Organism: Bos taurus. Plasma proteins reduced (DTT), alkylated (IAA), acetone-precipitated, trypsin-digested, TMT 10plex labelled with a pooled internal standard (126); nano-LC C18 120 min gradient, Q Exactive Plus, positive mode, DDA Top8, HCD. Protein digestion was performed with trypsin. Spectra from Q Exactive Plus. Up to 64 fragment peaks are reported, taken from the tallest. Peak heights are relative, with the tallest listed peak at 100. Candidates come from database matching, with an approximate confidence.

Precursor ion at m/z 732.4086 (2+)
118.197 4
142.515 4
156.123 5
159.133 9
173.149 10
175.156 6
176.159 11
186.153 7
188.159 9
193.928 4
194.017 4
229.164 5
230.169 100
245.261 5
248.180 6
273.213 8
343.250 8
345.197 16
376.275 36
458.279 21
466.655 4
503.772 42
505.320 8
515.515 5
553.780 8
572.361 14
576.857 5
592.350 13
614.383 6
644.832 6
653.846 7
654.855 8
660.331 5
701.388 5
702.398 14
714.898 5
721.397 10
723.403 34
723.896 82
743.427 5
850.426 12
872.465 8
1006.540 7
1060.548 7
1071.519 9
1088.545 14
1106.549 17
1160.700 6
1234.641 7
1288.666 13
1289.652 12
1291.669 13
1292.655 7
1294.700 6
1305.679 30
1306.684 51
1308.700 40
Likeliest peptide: [TMT6plex]-LDREESEK[TMT6plex] (secure, 99%)
Formula: C56[13C]8H108N14[15N]2O22
Cleavages seen: 7 of 7
Order not shown by the fragments: none
Assignments:
376.275 y1
505.320 y2
592.350 y3
721.397 y4
850.426 y5
1006.540 y6
503.772 y6++
343.250 b1
458.279 b2
614.383 b3
743.427 b4
872.465 b5
1088.545 b7
1071.519 b7-NH3
1060.548 a7
723.403 parent-H2O++
723.896 parent-NH3++
230.169 intact tag